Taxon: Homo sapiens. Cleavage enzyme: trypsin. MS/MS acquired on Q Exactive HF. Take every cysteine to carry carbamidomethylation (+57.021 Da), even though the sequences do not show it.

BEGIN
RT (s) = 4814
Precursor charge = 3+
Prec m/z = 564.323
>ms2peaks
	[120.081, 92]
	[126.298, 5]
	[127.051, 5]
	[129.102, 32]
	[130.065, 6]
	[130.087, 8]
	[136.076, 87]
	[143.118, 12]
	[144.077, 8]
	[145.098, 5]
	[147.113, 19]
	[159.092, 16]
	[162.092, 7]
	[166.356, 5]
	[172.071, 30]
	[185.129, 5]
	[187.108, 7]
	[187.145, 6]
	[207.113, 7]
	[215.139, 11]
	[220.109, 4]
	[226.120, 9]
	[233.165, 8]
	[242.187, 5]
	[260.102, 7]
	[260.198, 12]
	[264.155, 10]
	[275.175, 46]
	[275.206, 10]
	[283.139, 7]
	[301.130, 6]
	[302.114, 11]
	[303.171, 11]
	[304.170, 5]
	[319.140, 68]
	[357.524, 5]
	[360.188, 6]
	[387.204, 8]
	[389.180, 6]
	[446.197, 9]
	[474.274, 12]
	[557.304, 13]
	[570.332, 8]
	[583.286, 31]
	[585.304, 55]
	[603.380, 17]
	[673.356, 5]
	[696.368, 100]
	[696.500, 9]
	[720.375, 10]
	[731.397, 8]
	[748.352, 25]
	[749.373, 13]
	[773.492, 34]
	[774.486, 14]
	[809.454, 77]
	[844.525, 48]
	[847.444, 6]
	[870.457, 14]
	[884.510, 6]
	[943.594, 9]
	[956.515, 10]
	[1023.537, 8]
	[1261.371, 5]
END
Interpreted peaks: 147.113 = y(1) +K, 275.206 = y(2) +K, 603.380 = y(5) +TNL, 773.492 = y(7) +GI, 844.525 = y(8) +A, 943.594 = y(9) +V, 303.171 = b(2) +[Delta:H(2)C(2)]-YL, 360.188 = b(3) +G, 585.304 = b(5) +PQ, 748.352 = b(6) +Y, 847.444 = b(7) +V, 129.102 = y(1)-H2O, 130.087 = y(1)-NH3, 162.092 = a(1), 275.175 = a(2), 720.375 = a(6), 283.139 = internal GPQ, 389.180 = internal PQY, 136.076 = imm(Y)
Top hit: [Delta:H(2)C(2)]-YLGPQYVAGITNLKK, probability 90%
PTMs: an acetaldehyde adduct on the N-terminus; Theoretical neutral mass: 1689.9454 Da; Share of listed intensity explained: 38%; From protein: Lactotransferrin (LTF, P02788); Residues: 681-695; Observed mass: 1689.947 Da